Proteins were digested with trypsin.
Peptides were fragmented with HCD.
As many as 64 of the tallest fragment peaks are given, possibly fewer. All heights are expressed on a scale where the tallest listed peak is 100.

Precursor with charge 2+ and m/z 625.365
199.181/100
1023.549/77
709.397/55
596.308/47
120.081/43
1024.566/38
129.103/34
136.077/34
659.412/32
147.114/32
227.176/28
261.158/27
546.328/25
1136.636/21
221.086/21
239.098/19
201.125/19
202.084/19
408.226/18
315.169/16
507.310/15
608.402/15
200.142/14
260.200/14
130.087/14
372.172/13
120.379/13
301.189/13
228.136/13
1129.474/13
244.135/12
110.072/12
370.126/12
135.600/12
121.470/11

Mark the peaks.
y1 at 147.114, y2 at 261.158, y3 at 408.226, y5 at 596.308, y6 at 709.397, y9 at 1023.549, y10 at 1136.636, b2 at 227.176, y1-H2O at 129.103, y1-NH3 at 130.087, a2 at 199.181, internal NL-CO at 200.142, internal LS at 201.125, internal SN at 202.084, internal NL at 228.136, internal LSN at 315.169, imm(F) at 120.081

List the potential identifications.
LLSNLLSTFNK
ID confidence: 0.99